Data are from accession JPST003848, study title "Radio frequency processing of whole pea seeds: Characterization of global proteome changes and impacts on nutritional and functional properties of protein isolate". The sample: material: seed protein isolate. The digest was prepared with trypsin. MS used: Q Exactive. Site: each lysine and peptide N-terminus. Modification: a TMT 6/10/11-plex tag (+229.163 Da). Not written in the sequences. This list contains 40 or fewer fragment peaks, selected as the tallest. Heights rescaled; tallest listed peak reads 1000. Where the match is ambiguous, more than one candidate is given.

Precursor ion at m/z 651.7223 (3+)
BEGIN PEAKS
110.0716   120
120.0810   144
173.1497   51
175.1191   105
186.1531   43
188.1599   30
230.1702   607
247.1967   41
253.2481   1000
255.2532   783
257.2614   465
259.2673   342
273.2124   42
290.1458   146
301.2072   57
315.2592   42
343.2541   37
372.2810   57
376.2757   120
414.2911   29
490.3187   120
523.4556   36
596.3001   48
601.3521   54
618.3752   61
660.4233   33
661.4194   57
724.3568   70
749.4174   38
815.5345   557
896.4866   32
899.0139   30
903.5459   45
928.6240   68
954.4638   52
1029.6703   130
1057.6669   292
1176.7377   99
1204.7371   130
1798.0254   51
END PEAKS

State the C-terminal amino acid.
It is lysine (K).

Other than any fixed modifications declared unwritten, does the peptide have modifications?
No modification to report.

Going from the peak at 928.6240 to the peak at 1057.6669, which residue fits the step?
The residue matching the gap of 129.0429 is glutamate (E), residue mass 129.0426.

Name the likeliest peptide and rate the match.
LKDIEFMQNK (99%)

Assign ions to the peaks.
376.2757 y1 | 490.3187 y2 | 618.3752 y3 | 749.4174 y4 | 896.4866 y5 | 343.2541 b1 | 815.5345 b3 | 928.6240 b4 | 1057.6669 b5 | 1204.7371 b6 | 601.3521 y3-NH3 | 315.2592 a1 | 1029.6703 a5 | 1176.7377 a6 | 120.0810 F immonium | 230.1702 tag ion

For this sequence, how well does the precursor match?
From the calculated m/z, 651.7197, an error of +3.9 ppm follows.